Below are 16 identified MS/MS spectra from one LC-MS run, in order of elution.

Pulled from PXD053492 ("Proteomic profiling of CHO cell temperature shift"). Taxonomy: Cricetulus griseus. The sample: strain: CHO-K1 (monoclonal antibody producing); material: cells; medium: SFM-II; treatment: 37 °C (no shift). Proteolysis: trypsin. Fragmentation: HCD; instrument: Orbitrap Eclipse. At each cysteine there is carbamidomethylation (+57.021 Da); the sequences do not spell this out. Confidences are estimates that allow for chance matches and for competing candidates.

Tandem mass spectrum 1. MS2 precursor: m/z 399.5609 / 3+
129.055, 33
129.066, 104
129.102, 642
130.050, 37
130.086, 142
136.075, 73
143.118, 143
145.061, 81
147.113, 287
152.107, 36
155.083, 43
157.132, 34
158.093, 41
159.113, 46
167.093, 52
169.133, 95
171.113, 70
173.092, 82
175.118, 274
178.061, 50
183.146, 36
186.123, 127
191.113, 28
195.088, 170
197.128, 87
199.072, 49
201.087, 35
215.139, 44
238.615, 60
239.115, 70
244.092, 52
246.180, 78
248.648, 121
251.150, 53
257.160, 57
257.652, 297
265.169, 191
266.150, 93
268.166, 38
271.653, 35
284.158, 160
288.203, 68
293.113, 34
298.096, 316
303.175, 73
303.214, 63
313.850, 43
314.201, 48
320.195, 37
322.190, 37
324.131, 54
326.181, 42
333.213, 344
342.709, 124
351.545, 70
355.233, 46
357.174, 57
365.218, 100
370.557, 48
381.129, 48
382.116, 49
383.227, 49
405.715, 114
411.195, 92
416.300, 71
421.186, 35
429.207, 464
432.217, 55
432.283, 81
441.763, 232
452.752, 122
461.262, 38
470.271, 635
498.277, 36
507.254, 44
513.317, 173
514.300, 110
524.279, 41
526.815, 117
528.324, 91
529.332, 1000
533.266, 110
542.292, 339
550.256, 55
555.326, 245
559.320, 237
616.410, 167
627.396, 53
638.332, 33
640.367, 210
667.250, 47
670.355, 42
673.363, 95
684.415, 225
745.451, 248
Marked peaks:
175.118,y1
303.214,y2
416.300,y3
616.410,y5
745.451,y6
441.763,y7²⁺
470.271,y8²⁺
313.850,y8³⁺
526.815,y9²⁺
351.545,y9³⁺
555.326,y10²⁺
145.061,b2
158.093,y1-NH3
461.262,y8-H2O²⁺
Possible identities:
- SGIGHESLLKR - firm, 99%
Modifications: none | Molecular formula: C51H89N17O16 | Backbone bonds with an ion: 9 of 10 | Residues the ladder does not order: S7-L8

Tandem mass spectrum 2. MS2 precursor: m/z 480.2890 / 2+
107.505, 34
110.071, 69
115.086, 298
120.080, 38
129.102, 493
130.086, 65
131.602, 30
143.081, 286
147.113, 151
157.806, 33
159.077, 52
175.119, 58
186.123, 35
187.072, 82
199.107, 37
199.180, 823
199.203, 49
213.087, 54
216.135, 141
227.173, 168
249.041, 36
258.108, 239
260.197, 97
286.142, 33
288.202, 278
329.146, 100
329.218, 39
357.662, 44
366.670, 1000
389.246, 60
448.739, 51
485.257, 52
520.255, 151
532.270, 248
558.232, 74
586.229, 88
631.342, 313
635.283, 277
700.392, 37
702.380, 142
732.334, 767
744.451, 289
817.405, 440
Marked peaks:
147.113,y1
260.197,y2
744.451,y6
216.135,b2
329.218,b3
700.392,b6
129.102,y1-H2O
130.086,y1-NH3
199.107,b2-NH3
Possible identities:
- SKIEIEIK - good, 90%
Modifications: none | Molecular formula: C43H78N10O14 | Backbone bonds with an ion: 4 of 7 | Taxon: Cricetulus griseus | Residues the ladder does not order: S1-K2, E4-E6

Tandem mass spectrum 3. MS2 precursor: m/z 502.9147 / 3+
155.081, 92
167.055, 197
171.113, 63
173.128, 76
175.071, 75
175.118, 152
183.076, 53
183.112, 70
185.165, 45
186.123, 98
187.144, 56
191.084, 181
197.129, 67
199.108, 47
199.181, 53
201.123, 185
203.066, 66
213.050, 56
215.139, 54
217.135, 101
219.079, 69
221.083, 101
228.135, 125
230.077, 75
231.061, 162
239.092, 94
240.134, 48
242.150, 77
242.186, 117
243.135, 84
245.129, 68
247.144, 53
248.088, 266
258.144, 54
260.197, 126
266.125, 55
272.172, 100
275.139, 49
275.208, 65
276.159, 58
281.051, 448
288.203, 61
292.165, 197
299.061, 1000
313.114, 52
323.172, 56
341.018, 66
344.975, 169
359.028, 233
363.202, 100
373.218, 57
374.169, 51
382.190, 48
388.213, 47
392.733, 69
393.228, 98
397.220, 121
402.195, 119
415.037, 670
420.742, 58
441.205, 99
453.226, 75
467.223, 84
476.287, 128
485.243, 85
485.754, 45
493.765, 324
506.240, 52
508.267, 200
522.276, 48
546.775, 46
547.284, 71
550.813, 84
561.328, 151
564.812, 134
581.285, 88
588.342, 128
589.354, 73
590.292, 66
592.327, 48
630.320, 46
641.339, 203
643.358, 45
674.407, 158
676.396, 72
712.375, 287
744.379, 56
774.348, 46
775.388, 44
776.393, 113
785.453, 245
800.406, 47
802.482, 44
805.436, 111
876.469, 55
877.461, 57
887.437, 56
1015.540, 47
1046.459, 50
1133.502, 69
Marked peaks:
248.088,y2
242.186,b2
1015.540,b10
508.267,b10²⁺
564.812,b11²⁺
630.320,b12²⁺
230.077,y2-H2O
231.061,y2-NH3
643.358,b6-NH3
Possible identities:
- LKSPPHSPGNLMDN - good, 90%
Modifications: none | Molecular formula: C64H103N19O21S | Backbone bonds with an ion: 4 of 13 | Residues the ladder does not order: L1-K2, S3-N10, D13-N14

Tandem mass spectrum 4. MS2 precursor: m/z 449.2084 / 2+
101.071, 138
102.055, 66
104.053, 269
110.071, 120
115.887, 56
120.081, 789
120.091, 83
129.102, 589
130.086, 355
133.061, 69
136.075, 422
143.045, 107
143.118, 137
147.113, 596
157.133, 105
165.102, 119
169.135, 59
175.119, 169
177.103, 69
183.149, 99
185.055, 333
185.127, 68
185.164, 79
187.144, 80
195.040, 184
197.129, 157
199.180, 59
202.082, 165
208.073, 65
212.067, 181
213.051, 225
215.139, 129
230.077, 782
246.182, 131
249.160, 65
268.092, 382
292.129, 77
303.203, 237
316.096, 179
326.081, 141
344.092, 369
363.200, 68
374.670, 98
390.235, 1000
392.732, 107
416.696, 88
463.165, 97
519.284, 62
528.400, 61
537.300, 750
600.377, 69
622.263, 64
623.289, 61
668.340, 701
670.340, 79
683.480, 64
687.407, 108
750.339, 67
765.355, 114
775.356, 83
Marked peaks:
147.113,y1
246.182,y2
303.203,y3
390.235,y4
537.300,y5
668.340,y6
230.077,b2
129.102,y1-H2O
130.086,y1-NH3
519.284,y5-H2O
765.355,y7-NH3
212.067,b2-H2O
213.051,b2-NH3
344.092,b3-NH3
202.082,a2
292.129,internal-FSG
104.053,imm. M
120.081,imm. F
Possible identities:
- DNMFSGVK - firm, 99%
Modifications: none | Molecular formula: C38H60N10O13S | Backbone bonds with an ion: 6 of 7 | Taxon: Cricetulus griseus | Residues the ladder does not order: D1-N2

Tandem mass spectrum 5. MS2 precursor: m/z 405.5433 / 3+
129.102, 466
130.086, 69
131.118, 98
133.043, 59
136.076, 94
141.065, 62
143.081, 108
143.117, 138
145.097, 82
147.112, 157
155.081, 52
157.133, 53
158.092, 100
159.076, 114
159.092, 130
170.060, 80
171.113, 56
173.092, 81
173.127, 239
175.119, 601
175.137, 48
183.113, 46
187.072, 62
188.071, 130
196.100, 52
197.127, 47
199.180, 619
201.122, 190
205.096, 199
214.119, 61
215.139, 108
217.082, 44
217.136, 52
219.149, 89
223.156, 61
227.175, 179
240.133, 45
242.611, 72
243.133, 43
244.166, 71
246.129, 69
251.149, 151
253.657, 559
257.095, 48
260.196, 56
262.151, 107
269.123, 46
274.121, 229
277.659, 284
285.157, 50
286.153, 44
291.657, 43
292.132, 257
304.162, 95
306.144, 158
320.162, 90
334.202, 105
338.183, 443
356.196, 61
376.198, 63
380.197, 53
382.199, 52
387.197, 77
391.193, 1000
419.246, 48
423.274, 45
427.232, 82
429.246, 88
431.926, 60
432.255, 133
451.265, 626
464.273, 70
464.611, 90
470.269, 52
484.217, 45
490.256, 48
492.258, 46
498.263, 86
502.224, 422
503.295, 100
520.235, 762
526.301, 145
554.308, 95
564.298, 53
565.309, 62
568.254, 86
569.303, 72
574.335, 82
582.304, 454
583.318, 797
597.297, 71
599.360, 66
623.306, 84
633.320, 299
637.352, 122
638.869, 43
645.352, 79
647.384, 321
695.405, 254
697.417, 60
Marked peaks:
175.119,y1
304.162,y2
391.193,y3
196.100,y3²⁺
520.235,y4
633.320,y5
564.298,y9²⁺
201.122,b2
338.183,b3
451.265,b4
582.304,b5
291.657,b5²⁺
158.092,y1-NH3
286.153,y2-H2O
502.224,y4-H2O
183.113,b2-H2O
173.127,a2
423.274,a4
554.308,a5
Possible identities:
- SLHLMLESER - firm, 99%
Modifications: none | Molecular formula: C51H87N15O17S | Backbone bonds with an ion: 9 of 9 | Residues the ladder does not order: none

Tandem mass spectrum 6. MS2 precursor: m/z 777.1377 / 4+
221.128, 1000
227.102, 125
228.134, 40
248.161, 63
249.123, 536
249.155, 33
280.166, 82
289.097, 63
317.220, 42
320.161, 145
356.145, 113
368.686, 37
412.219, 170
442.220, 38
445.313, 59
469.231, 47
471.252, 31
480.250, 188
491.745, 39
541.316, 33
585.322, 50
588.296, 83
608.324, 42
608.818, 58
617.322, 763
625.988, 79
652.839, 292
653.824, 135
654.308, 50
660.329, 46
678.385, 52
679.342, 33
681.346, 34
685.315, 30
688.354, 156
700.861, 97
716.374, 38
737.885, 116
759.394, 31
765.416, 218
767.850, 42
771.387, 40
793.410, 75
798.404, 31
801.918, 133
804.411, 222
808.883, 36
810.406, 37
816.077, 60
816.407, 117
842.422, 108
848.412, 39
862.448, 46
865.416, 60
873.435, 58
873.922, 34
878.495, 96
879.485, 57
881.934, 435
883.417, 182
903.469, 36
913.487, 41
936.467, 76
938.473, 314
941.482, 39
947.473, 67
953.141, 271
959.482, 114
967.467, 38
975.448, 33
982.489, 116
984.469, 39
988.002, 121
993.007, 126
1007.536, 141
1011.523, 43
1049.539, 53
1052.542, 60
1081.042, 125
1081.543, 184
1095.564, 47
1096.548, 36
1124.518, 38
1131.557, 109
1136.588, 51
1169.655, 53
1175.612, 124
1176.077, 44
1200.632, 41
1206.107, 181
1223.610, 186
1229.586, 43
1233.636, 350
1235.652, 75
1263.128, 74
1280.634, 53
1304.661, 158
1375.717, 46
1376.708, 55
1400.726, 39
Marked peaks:
317.220,y3
445.313,y4
903.469,y8
1175.612,y11
1304.661,y12
652.839,y12²⁺
1375.717,y13
688.354,y13²⁺
737.885,y14²⁺
801.918,y15²⁺
881.934,y16²⁺
588.296,y16³⁺
938.473,y17²⁺
625.988,y17³⁺
988.002,y18²⁺
1052.542,y19²⁺
1081.042,y20²⁺
1131.557,y21²⁺
1223.610,y23²⁺
816.077,y23³⁺
1280.634,y24²⁺
953.141,y27³⁺
249.123,b2
660.329,b6
679.342,y13-H2O²⁺
793.410,y15-NH3²⁺
873.435,y16-NH3²⁺
984.469,b10-H2O
221.128,a2
228.134,internal-QV
289.097,internal-CQ
412.219,internal-PTVN
816.407,y23³⁺ iso1
1081.543,y20²⁺ iso1
Possible identities:
- TFPTVNPSTGEVICQVAEGSKEDVDKAVK - firm, 99%
Modifications: only the fixed ones | Molecular formula: C133H217N35O48S | Backbone bonds with an ion: 17 of 28 | Residues the ladder does not order: T1-F2, P3-V5, P7-S8, G19-K21, E22-D25, A27-K29

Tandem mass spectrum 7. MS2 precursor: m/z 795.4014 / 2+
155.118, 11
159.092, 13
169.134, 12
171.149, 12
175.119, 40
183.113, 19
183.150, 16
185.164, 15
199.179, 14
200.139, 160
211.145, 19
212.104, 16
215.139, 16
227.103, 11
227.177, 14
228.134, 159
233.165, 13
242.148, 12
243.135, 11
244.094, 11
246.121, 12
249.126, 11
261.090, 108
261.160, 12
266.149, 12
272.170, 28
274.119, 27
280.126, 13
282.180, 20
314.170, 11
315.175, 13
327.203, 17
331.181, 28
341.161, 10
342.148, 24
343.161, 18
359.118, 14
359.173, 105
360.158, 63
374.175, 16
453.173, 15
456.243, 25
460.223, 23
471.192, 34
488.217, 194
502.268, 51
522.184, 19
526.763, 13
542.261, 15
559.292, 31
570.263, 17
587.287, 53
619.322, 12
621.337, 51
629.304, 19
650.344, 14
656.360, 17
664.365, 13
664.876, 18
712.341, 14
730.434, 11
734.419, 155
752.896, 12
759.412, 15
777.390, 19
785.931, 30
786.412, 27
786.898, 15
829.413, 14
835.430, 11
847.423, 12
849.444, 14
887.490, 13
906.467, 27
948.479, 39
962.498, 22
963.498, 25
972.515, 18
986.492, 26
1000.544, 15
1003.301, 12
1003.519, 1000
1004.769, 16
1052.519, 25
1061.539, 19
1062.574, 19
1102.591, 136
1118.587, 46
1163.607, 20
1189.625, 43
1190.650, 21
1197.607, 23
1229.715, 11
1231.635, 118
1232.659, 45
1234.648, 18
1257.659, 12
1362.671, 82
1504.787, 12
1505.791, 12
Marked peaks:
175.119,y1
621.337,y5
734.419,y6
849.444,y7
906.467,y8
1003.519,y9
502.268,y9²⁺
1102.591,y10
1231.635,y11
1362.671,y12
228.134,b2
359.173,b3
488.217,b4
587.287,b5
986.492,y9-NH3
341.161,b3-H2O
342.148,b3-NH3
471.192,b4-NH3
570.263,b5-NH3
200.139,a2
331.181,a3
460.223,a4
559.292,a5
183.150,internal-LP-CO
211.145,internal-LP
261.090,internal-ME
360.158,internal-MEV
374.175,internal-LME
Possible identities:
- NLMEVPGDLPSYVR - firm, 99%
Modifications: none | Molecular formula: C70H112N18O22S | Backbone bonds with an ion: 9 of 13 | Taxon: Cricetulus griseus | Residues the ladder does not order: N1-L2, P10-V13

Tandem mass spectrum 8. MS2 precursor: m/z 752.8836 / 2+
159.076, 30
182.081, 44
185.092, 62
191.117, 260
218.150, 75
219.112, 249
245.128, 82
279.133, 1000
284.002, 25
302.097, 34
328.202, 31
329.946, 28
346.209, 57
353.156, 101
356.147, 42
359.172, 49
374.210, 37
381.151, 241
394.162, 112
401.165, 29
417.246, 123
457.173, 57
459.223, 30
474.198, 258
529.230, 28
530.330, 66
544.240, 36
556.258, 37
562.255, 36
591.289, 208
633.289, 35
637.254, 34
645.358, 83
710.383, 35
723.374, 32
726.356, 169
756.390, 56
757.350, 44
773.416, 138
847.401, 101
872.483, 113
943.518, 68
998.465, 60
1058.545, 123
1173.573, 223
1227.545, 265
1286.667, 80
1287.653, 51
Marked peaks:
218.150,y2
346.209,y3
417.246,y4
530.330,y5
645.358,y6
773.416,y7
872.483,y8
943.518,y9
1058.545,y10
1173.573,y11
1286.667,y12
219.112,b2
562.255,b5
633.289,b6
756.390,y7-NH3
544.240,b5-H2O
191.117,a2
302.097,internal-DDA
401.165,internal-DDAV
Possible identities:
- AFIDDAVQDIAQAK - firm, 99%
Modifications: none | Molecular formula: C66H105N17O23 | Backbone bonds with an ion: 11 of 13 | Taxon: Cricetulus griseus | Residues the ladder does not order: A1-F2, A13-K14
Probably mixed in: DAGHPLYPFNDPY, charge 2, m/z 753.34; its peaks: y1 182.081, y2 279.133, b4 381.151, y3 394.162, b6 591.289, b11 1227.545

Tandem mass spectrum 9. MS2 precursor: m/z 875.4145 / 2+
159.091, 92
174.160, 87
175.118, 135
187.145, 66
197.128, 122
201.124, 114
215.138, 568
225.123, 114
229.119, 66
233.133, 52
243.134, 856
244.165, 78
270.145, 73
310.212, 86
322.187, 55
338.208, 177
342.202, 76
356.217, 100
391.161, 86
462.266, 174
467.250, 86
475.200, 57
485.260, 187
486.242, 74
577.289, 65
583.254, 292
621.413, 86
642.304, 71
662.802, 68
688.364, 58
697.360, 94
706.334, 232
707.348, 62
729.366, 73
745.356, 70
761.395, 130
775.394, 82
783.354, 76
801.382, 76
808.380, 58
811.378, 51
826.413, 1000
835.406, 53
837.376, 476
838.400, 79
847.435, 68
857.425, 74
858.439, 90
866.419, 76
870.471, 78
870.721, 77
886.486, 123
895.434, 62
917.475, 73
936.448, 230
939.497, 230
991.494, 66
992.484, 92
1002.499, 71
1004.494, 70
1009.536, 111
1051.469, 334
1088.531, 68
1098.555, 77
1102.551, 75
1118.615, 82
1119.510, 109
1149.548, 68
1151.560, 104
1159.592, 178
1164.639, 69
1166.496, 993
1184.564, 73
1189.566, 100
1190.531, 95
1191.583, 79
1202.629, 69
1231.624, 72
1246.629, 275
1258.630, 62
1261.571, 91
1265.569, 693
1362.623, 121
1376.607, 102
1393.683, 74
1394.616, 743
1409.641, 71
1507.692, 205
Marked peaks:
175.118,y1
462.266,y4
577.289,y5
706.334,y6
837.376,y7
936.448,y8
1051.469,y9
1166.496,y10
1265.569,y11
1394.616,y12
1507.692,y13
243.134,b2
356.217,b3
485.260,b4
1376.607,y12-H2O
225.123,b2-H2O
338.208,b3-H2O
467.250,b4-H2O
895.434,b8-H2O
215.138,a2
201.124,internal-SL
229.119,internal-EV
342.202,internal-IEV
Possible identities:
- ELIEVDDVMEDSSLR - firm, 99%
Modifications: none | Molecular formula: C72H120N18O30S | Backbone bonds with an ion: 11 of 14 | Residues the ladder does not order: E1-L2, S12-L14

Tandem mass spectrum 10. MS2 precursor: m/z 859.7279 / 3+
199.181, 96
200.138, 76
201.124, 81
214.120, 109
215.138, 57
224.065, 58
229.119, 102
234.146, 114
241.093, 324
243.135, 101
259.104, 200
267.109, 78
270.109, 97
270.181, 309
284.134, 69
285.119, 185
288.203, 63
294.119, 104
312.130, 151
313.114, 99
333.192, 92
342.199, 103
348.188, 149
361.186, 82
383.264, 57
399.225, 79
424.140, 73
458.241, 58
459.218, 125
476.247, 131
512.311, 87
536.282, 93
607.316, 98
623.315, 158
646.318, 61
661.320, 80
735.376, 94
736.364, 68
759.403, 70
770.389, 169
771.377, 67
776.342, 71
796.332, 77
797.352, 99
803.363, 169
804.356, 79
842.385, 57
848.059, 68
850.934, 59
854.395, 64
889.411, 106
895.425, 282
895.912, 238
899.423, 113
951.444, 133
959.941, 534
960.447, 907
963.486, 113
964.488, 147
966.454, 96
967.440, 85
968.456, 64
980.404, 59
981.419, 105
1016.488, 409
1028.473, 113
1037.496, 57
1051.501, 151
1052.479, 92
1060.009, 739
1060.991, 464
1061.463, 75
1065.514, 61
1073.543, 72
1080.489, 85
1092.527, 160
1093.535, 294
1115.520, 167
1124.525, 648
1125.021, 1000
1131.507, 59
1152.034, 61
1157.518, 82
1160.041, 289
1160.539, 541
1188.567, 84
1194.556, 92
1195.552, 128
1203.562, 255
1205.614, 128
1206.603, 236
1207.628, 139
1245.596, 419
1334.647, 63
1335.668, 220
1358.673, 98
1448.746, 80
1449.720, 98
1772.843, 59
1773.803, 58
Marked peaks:
234.146,y2
348.188,y3
476.247,y4
623.315,y5
770.389,y6
899.423,y7
1028.473,y8
1157.518,y9
803.363,y12²⁺
895.425,y14²⁺
959.941,y15²⁺
1016.488,y16²⁺
1060.009,y17²⁺
1124.525,y18²⁺
1160.041,y19²⁺
1203.562,y20²⁺
259.104,b3
458.241,y4-H2O
459.218,y4-NH3
951.444,y15-NH3²⁺
1051.501,y17-NH3²⁺
1194.556,y20-H2O²⁺
241.093,b3-H2O
312.130,b4-H2O
313.114,b4-NH3
960.447,y15²⁺ iso1
1125.021,y18²⁺ iso1
1160.539,y19²⁺ iso1
Possible identities:
- GNSAESIEAIREYEEEFFQNSK - firm, 99%
Modifications: none | Molecular formula: C111H165N29O42 | Backbone bonds with an ion: 16 of 21 | Taxon: Cricetulus griseus | Residues the ladder does not order: G1-N2, A9-I10, R11-Y13, S21-K22
Probably mixed in: GVLLEIEDLQANQFK, charge 2, m/z 858.96; its peaks: b3 270.181, b4 383.264, b5 512.311, y4 536.282, y6 735.376, y8 963.486, y9 1092.527, y10 1205.614

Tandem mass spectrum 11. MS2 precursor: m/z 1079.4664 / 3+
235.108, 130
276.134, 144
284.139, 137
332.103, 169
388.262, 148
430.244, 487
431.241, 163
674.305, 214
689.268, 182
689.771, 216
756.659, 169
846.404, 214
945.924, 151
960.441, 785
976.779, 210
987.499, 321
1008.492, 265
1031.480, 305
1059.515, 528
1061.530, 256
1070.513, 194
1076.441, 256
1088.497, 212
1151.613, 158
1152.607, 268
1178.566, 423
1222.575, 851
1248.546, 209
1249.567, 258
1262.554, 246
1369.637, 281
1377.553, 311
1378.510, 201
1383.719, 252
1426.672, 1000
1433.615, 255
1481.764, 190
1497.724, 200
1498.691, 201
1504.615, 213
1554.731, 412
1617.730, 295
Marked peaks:
430.244,y3
674.305,y5
846.404,y7
960.441,y8
1059.515,y9
1222.575,y10
1369.637,y11
1426.672,y12
1497.724,y13
1554.731,y14
332.103,b3
1076.441,b10
1377.553,b12
689.268,b12²⁺
276.134,internal-AGF
284.139,internal-PW
689.771,b12²⁺ iso1
Possible identities:
- GCNIKGEDDSWDFGTGAGFYVNATEDPWK - good, 90%
Modifications: only the fixed ones | Molecular formula: C143H198N36O49S | Backbone bonds with an ion: 13 of 28 | Residues the ladder does not order: G1-N3, I4-S10, W11-D12, F13-T15, A23-T24, E25-D26, P27-K29
Probably mixed in: DVGGIVLANACGPCIGQWDR, charge 2, m/z 1079.51; its peaks: y8 1031.480, y9 1088.497, y12 1433.615, y14 1617.730

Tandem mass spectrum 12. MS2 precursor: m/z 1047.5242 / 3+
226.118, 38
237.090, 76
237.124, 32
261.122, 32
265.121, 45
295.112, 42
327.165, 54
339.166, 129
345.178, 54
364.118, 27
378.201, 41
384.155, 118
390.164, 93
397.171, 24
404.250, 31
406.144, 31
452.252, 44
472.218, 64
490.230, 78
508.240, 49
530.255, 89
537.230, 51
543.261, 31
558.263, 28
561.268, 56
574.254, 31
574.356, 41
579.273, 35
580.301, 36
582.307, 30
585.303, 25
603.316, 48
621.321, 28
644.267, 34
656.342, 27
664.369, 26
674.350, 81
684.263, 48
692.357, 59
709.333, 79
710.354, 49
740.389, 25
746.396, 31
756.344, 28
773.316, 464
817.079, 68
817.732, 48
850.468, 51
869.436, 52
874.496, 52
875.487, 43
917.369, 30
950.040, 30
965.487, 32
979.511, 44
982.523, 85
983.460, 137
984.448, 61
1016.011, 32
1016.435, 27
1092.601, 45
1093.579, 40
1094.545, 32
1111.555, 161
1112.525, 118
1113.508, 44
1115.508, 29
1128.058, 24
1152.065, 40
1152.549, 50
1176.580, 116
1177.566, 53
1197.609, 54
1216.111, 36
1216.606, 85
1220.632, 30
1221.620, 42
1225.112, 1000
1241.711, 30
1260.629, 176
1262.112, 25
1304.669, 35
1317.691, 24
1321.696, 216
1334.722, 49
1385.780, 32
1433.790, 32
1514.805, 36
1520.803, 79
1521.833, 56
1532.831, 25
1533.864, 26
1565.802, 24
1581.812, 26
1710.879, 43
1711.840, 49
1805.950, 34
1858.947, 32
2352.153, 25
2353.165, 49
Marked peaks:
404.250,y3
574.356,y5
850.468,y7
979.511,y8
1092.601,y9
1221.620,y10
1334.722,y11
1433.790,y12
1805.950,y16
1128.058,y20²⁺
2352.153,y21
1176.580,y21²⁺
1225.112,y22²⁺
1260.629,y23²⁺
345.178,b4
508.240,b5
621.321,b6
692.357,b7
1317.691,y11-NH3
1216.111,y22-H2O²⁺
1216.606,y22-NH3²⁺
226.118,b3-H2O
327.165,b4-H2O
490.230,b5-H2O
603.316,b6-H2O
674.350,b7-H2O
664.369,a7
378.201,internal-TYI
644.267,internal-PPGNYD
2353.165,y21 iso1
Possible identities:
- GSVTYIAPPGNYDASDVVLELEFEGIKEK - firm, 99%
Modifications: none | Molecular formula: C142H218N32O48 | Backbone bonds with an ion: 15 of 28 | Taxon: Cricetulus griseus | Residues the ladder does not order: G1-T4, G10-D13, A14-V17, F23-E24, G25-I26, K27-K29
Probably mixed in: TNGKEPELLEPIPYEFM(ox)A, charge 2, m/z 1047.50; its peaks: y2 237.090, b5 530.255, y6 773.316, b8 869.436, b9 982.523, y8 983.460, b10 1111.555, b12 1321.696, b14 1581.812

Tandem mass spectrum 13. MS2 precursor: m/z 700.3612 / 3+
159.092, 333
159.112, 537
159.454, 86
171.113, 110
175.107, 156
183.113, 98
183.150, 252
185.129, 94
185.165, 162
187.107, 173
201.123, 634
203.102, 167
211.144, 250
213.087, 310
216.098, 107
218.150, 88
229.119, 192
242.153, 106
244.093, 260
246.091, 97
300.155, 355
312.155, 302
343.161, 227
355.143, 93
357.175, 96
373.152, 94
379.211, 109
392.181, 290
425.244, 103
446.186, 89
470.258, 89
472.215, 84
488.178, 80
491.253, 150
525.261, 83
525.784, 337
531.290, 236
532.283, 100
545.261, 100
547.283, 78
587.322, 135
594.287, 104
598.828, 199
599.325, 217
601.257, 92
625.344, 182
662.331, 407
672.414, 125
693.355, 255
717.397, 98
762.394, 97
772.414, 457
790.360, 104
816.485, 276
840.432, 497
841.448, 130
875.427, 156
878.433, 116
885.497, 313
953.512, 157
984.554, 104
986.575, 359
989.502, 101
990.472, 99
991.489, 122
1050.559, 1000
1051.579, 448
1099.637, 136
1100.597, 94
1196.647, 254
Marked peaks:
594.287,y5
840.432,y7
953.512,y8
1050.559,y9
525.784,y9²⁺
229.119,b2
392.181,b3
491.253,b4
693.355,b6
790.360,b7-H2O
201.123,a2
357.175,internal-DQI
446.186,internal-TTDQ
Possible identities:
- DIYVTTDQIPIFVTMSQK - good, 90%
Modifications: none | Molecular formula: C95H151N21O30S | Backbone bonds with an ion: 8 of 17 | Residues the ladder does not order: D1-I2, D7-I9, F12-V13, T14-K18

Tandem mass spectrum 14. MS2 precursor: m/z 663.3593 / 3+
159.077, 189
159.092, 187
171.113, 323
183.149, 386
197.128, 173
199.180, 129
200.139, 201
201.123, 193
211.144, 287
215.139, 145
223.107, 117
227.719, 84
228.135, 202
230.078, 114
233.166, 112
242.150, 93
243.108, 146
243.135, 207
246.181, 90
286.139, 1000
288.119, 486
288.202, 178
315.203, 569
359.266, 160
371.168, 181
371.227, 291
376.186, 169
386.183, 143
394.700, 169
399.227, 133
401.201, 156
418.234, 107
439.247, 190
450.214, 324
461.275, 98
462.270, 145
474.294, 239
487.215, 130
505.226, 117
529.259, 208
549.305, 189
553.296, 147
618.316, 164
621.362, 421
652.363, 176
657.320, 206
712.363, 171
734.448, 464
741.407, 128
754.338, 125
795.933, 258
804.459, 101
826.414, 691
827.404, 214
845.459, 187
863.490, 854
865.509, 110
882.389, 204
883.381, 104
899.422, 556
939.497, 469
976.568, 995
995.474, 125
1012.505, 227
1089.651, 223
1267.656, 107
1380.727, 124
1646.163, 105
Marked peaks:
246.181,y2
359.266,y3
474.294,y4
621.362,y5
734.448,y6
863.490,y7
976.568,y8
1089.651,y9
159.077,b2
288.119,b3
401.201,b4
529.259,b5
657.320,b7
899.422,b9
1012.505,b10
754.338,b8-NH3
882.389,b9-NH3
995.474,b10-NH3
243.108,internal-GAN
371.168,internal-QGAN
376.186,internal-LFD
505.226,internal-ELFD
Possible identities:
- TGEIQGANQLLELFDLVK - firm, 99%
Modifications: none | Molecular formula: C89H146N22O29 | Backbone bonds with an ion: 13 of 17 | Residues the ladder does not order: T1-G2, G6-A7, N8-Q9, V17-K18

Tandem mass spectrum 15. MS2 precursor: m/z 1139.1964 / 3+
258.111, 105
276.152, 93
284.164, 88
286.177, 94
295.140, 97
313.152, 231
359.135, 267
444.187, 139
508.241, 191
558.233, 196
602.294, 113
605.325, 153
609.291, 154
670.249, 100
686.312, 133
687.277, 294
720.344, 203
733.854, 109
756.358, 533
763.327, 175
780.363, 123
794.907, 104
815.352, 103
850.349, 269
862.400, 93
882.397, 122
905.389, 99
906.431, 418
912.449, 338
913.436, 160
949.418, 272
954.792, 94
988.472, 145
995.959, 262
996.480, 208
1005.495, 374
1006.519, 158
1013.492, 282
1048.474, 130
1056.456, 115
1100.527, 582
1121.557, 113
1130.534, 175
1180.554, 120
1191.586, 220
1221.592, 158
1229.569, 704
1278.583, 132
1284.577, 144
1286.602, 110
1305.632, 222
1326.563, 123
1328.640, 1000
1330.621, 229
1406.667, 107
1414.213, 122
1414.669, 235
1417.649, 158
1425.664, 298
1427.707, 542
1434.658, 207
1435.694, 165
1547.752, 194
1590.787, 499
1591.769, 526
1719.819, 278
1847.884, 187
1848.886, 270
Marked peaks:
605.325,y5
720.344,y6
906.431,y7
1005.495,y8
1191.586,y9
1305.632,y10
1434.658,y11
1547.752,y12
995.959,y16²⁺
1326.563,b12
1425.664,b13
988.472,y8-NH3
1417.649,y11-NH3
1719.819,b16-H2O
295.140,internal-PSQ-H2O
313.152,internal-PSQ
444.187,internal-PSQM
686.312,internal-PSQMLE
Possible identities:
- FSGTNVETDFVEVPSQMLENWVWDTESLR - good, 90%
Modifications: none | Molecular formula: C152H223N37O51S | Backbone bonds with an ion: 10 of 28 | Residues the ladder does not order: F1-E12, P14-M17, T25-R29

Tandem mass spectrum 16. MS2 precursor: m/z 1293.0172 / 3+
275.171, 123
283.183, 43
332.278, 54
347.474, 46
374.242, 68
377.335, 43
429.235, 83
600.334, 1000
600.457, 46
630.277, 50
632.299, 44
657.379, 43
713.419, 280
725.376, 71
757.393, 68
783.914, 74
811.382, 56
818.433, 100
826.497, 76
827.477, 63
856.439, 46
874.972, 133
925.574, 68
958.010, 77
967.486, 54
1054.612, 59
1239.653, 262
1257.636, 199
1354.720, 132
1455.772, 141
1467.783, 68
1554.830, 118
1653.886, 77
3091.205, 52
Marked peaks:
275.171,y3
374.242,y4
600.334,y6
713.419,y7
826.497,y8
925.574,y9
1054.612,y10
1354.720,y13
1455.772,y14
1554.830,y15
429.235,b4
725.376,b7
1257.636,b13
1467.783,b15
1653.886,b17
Possible identities:
- VTVEPQASGTSSLPLVSLFFYVVTDGQEVLLPEVGAK - good, 90%
Modifications: none | Molecular formula: C178H282N40O56 | Backbone bonds with an ion: 15 of 36 | Residues the ladder does not order: V1-E4, P5-A7, S8-L13, P14-L15, V16-S17, L18-V22, D25-Q27, P32-E33, G35-K37